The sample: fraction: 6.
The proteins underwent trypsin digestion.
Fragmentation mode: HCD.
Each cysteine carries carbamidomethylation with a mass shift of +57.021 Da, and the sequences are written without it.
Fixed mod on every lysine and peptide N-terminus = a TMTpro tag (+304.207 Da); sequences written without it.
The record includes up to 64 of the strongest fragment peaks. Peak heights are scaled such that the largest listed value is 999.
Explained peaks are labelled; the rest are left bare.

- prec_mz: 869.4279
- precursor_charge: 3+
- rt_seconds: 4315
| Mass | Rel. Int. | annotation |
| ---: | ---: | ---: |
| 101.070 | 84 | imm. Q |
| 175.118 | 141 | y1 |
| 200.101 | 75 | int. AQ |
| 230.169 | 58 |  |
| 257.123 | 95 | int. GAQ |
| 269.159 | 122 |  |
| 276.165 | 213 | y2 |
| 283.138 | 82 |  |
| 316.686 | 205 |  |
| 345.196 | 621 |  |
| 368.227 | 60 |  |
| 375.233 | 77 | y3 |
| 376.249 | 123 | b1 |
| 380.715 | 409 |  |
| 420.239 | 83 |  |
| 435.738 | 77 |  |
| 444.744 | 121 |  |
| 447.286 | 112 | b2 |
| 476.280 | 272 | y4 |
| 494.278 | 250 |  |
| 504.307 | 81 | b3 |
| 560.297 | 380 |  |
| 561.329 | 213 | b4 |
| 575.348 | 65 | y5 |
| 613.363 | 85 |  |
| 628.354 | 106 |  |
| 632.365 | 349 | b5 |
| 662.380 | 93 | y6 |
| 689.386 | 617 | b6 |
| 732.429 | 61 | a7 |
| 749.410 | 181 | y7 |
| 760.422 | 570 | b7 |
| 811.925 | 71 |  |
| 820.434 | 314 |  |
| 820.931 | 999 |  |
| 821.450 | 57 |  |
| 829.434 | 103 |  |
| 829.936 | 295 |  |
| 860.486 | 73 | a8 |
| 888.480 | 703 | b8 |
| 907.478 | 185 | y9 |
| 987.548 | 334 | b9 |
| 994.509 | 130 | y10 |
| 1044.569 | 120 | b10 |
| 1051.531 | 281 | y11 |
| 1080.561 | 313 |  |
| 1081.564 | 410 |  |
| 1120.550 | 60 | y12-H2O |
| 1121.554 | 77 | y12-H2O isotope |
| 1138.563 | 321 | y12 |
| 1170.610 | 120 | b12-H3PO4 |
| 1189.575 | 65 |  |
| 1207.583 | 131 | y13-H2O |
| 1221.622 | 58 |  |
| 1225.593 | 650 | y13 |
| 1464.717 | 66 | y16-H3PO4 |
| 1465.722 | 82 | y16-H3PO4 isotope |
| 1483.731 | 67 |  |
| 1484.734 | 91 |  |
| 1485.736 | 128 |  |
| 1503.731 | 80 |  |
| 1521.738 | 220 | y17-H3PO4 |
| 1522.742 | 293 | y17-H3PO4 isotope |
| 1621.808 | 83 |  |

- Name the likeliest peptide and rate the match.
  AAGGAGAQVGGS(+79.97)ISSGSSASSVTVTR
Confidence: 95%
Alternative assignments: none

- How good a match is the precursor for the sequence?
  We calculate m/z 869.4296, so the error is -1.9 ppm.

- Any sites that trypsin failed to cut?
  No missed cleavages.